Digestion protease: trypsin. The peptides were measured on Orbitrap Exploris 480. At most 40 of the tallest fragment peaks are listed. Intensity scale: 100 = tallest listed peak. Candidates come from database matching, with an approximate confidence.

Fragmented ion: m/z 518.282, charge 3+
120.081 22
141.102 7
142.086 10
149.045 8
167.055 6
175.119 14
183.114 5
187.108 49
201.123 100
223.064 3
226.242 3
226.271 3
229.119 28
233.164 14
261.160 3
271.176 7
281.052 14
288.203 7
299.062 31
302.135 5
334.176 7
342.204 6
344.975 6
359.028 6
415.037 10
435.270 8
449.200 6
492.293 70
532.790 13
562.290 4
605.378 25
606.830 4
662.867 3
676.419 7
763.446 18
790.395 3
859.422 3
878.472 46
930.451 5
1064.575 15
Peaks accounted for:
y1: 175.119
y2: 288.203
y3: 435.270
y4: 492.293
y5: 605.378
y6: 676.419
y7: 763.446
y8: 878.472
y9: 1064.575
y9++: 532.790
y11++: 662.867
b2: 229.119
b3: 342.204
b6: 790.395
y2-NH3: 271.176
b7-H2O: 859.422
b8-H2O: 930.451
a2: 201.123
int LF-CO: 233.164
int LF: 261.160
int K[Carboxymethyl]D: 302.135
int FK[Carboxymethyl]: 334.176
int FK[Carboxymethyl]D: 449.200
int LFK[Carboxymethyl]D: 562.290
imm. F: 120.081
ID: DLLFK[Carboxymethyl]DSALGFLR, medium, 75%